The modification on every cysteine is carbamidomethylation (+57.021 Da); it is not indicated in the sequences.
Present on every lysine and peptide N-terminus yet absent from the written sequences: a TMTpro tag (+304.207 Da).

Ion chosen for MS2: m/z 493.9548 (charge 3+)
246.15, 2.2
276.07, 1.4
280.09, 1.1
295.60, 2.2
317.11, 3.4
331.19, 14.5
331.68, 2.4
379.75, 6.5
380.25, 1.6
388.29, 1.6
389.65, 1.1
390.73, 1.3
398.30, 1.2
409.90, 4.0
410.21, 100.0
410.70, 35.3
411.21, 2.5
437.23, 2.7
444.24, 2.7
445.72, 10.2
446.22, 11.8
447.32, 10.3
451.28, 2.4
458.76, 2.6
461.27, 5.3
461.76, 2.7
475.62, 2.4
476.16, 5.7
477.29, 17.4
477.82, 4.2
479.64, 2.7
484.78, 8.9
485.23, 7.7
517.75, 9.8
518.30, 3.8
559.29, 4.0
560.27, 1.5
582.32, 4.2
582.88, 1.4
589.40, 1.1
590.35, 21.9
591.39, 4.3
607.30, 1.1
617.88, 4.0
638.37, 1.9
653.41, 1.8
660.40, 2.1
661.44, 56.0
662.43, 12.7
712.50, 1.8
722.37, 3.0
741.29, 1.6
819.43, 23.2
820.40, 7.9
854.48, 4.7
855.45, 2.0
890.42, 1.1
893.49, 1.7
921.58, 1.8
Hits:
1. TALAPYLEAAR, 99%
Modified residues: only the fixed ones
Theoretical neutral mass: 1478.8418 Da
Mass error: +0.5 ppm
Explained intensity: 70%
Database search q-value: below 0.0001
Residues whose order the peaks leave open: T1-A2, A10-R11
Assignments: 410.21 (y7++), 661.44 (b4+), 819.43 (y7+), 590.35 (b3+), 477.29 (b2+), 331.19 (b4++), 662.43 (b4+ 13C), 446.22 (y4+), 445.72 (y8++), 517.75 (b7++), 820.40 (y7+ 13C), 379.75 (b5++), 461.27 (b6++), 591.39 (b3+ 13C), 582.32 (b8++), 559.29 (y5+), 617.88 (b9++), 317.11 (y3+), 722.37 (y6+), 246.15 (y2+), 560.27 (y5+ 13C), 890.42 (y8+)

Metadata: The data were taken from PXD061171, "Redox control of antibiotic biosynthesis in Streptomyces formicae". Origin (species): Streptomyces formicae. Experimental condition: material: whole-cell biomass; medium: SFM agar; time: 5 days growth. Enzymatic digestion was performed using trypsin. Setup: Orbitrap Eclipse, CID. Fragments were measured at unit resolution, so match them within 0.5 m/z.